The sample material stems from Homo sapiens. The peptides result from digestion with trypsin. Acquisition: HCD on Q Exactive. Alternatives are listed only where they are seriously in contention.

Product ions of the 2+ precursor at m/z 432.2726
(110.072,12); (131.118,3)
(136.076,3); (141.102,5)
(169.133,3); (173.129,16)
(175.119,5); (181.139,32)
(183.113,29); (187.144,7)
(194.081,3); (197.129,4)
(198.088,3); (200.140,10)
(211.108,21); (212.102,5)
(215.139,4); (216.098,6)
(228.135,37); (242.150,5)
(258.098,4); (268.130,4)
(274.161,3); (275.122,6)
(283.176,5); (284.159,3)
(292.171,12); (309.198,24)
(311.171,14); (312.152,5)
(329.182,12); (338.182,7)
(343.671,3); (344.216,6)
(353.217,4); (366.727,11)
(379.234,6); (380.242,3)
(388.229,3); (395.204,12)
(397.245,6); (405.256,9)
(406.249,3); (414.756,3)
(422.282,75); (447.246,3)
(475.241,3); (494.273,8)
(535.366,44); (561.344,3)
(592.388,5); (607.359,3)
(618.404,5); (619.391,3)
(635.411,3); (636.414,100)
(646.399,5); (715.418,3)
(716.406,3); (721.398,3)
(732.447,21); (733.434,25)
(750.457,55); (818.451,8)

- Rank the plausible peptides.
  LNTIFKK (prob. 95%)

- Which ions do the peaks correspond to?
  422.282,y3
535.366,y4
636.414,y5
750.457,y6
228.135,b2
329.182,b3
405.256,y3-NH3
618.404,y5-H2O
619.391,y5-NH3
732.447,y6-H2O
733.434,y6-NH3
366.727,y6-H2O^2
211.108,b2-NH3
311.171,b3-H2O
312.152,b3-NH3
200.140,a2
187.144,int TI-CO
197.129,int TI-H2O
198.088,int NT-H2O
215.139,int TI
216.098,int NT

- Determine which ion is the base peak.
  At m/z 636.414 the ion is y5, which denotes the last 5 residues (TIFKK), charge 1+.

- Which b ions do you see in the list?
  b2 and b3.